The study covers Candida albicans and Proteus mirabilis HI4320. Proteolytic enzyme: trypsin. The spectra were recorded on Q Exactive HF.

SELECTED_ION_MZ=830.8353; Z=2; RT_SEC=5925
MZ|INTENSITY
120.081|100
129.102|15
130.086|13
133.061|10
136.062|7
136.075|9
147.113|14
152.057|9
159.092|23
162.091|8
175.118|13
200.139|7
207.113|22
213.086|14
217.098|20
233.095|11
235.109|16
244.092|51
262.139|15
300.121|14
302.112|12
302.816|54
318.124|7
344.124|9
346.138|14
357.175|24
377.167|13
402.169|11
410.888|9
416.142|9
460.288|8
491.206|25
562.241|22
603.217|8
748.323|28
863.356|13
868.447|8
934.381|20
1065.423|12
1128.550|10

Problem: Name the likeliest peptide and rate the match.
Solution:
#1 FSETMMADWANDDK | secure, 99%

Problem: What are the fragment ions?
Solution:
| m/z | ion |
|---|---|
| 120.08 | imm. F |
| 129.10 | y1-H2O |
| 130.09 | y1-NH3 |
| 147.11 | y1 |
| 159.09 | imm. W |
| 207.11 | a2 |
| 217.10 | b2-H2O |
| 233.10 | int. TM |
| 235.11 | b2 |
| 262.14 | y2 |
| 302.11 | int. DW |
| 346.14 | b3-H2O |
| 377.17 | y3 |
| 416.14 | int. ANDD |
| 491.21 | y4 |
| 562.24 | y5 |
| 748.32 | y6 |
| 863.36 | y7 |
| 934.38 | y8 |
| 1065.42 | y9 |